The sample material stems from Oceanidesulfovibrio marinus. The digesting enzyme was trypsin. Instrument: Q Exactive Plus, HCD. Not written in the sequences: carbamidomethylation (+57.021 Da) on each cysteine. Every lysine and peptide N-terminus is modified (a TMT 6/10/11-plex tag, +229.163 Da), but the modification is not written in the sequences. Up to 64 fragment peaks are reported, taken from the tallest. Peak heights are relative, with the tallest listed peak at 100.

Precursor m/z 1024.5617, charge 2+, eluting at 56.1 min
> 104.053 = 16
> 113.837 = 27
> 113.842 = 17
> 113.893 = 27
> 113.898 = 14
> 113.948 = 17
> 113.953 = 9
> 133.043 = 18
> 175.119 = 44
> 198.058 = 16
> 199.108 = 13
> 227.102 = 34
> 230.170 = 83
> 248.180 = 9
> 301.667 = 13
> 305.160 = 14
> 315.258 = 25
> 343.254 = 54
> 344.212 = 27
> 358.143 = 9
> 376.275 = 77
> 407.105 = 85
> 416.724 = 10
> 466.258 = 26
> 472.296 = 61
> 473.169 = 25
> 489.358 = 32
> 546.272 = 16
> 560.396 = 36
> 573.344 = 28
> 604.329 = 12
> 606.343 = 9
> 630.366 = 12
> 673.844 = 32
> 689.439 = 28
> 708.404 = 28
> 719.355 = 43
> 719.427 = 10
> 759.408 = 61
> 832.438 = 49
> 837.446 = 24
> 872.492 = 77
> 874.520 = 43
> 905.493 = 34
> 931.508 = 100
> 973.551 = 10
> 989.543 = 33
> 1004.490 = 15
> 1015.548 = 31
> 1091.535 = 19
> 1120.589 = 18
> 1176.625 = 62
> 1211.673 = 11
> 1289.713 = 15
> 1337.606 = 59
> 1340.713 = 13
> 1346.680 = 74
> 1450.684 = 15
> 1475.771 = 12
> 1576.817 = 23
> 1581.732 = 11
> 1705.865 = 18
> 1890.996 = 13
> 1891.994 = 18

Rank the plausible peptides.
LETGELPLEESVSLFR
Confidence in the match: very high, 99%
Competing matches: none

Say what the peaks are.
y1 +R (175.119), y6 (708.404), y7 +E (837.446), y10 +PLE (1176.625), y11 +L (1289.713), y13 +GE (1475.771), y14 +T (1576.817), y15 +E (1705.865), b1 +L (343.254), b2 +E (472.296), b3 +T (573.344), b4 +G (630.366), b5 +E (759.408), b6 +L (872.492), b9 +PLE (1211.673), b10 +E (1340.713), y2-17 (305.160), a1 (315.258), precursor-18(2+) (1015.548), tag ion (230.170)
Probable co-eluting peptide: NPYDLVCMDIMMPEM[+15.9949]DGQEALK (3+), giving y1 (376.275), y2 (489.358), y3 (560.396), b3 (604.329), y4 (689.439), b4 (719.355), b5 (832.438), y6 (874.520), b6 (931.508), y7 (989.543), b7 (1091.535), b9 (1337.606), b10 (1450.684), b11 (1581.732)